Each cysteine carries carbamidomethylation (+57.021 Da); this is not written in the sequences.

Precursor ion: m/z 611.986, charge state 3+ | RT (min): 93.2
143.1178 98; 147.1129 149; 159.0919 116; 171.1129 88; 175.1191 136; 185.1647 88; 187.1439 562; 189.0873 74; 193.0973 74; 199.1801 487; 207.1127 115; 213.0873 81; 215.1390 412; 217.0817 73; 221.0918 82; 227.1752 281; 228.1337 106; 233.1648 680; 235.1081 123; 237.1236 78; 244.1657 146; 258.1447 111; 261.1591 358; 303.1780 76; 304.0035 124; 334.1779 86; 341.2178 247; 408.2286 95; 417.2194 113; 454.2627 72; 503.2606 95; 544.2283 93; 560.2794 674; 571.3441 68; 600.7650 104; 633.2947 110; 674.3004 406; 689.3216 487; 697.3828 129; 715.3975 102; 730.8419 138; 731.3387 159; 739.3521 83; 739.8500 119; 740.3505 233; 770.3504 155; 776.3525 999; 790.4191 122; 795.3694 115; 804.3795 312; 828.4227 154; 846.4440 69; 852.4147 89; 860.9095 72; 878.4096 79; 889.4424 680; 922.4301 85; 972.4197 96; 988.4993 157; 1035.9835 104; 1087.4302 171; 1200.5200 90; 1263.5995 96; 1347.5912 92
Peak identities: y1 (175.1191) | y2 (303.1780) | y4 (503.2606) | y5 (560.2794) | y6 (689.3216) | y7 (776.3525) | y8 (889.4424) | y9 (988.4993) | y12 (1263.5995) | b2 (215.1390) | b6 (571.3441) | b8 (715.3975) | b9 (846.4440) | b5-H2O (454.2627) | b8-H2O (697.3828) | b9-H2O (828.4227) | a2 (187.1439) | int(AV-CO) (143.1178) | int(AV) (171.1129) | int(SE-CO) (189.0873) | int(SE) (217.0817) | int(AVG) (228.1337) | int(VSA) (258.1447)
Potential peptides:
* TLVSAVGSMVLSEGEAQR | 99%
Mods: none
Molecular formula: C76H132N22O28S
Calculated mass: 1832.9302 Da
Cleavages seen: 11 of 17
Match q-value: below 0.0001
Precursor neutral mass: 1832.936 Da
Further peaks fit a co-eluting peptide: ILFIFIDSDHTDNQR, 3+, precursor 611.97. Ions: b2 (227.1752) | y3 (417.2194) | y5 (633.2947) | y6 (770.3504) | y8 (972.4197) | y10 (1200.5200) | y11 (1347.5912)

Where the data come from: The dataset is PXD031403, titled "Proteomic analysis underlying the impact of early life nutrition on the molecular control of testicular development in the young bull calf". Sample organism: Bos taurus. Sample details: material: testes parenchyma. The sample was digested using trypsin. Run on Q Exactive, fragmented with HCD.